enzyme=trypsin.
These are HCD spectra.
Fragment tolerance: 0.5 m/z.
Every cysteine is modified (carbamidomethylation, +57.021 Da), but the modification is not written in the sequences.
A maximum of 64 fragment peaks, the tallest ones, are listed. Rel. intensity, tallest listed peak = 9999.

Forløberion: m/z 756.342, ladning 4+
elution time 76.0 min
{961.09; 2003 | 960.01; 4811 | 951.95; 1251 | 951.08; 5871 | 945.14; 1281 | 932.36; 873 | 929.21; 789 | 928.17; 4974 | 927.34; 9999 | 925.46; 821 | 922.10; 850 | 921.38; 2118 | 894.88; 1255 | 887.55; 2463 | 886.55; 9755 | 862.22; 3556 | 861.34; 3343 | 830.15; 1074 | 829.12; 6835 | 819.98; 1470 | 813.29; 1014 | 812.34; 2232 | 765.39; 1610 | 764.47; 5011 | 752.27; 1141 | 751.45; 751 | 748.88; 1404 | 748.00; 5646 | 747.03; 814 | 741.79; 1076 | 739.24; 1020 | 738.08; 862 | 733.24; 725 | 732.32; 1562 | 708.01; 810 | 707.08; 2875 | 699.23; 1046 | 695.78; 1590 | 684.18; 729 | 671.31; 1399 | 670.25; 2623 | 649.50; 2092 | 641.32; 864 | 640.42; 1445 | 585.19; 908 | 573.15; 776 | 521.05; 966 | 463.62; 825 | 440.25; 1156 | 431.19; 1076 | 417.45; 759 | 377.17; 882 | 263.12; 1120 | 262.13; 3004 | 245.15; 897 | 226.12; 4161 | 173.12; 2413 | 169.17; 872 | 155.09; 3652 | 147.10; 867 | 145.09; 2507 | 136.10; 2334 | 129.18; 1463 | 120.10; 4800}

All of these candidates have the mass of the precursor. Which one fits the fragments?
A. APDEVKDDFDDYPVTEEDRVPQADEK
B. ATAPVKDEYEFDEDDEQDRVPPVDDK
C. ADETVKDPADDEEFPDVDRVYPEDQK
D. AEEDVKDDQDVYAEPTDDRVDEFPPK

B, i.e. ATAPVKDEYEFDEDDEQDRVPPVDDK. Looking at matched b and y ions, we get 4 for A, 29 for B, 8 for C and 9 for D.

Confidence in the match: near certain, 99%
Explained peaks:
imm. F	120.10
imm. Y	136.10
a2	145.09
y1	147.10
b2-H2O	155.09
b2	173.12
b3-H2O	226.12
y2-NH3	245.15
y2	262.13
y3	377.17
b5	440.25
y5	573.15
y11²⁺	649.50
y6	670.25
y6 isotope	671.31
b12²⁺	684.18
y12²⁺	707.08
b13²⁺	748.00
y7-H2O	751.45
y13²⁺	764.47
b8	812.34
b8 isotope	813.29
y14²⁺	829.12
y15²⁺	886.55
y22³⁺	894.88
y8	925.46
y23³⁺	927.34
y24³⁺ or y16-H2O²⁺	951.08
y16²⁺	960.01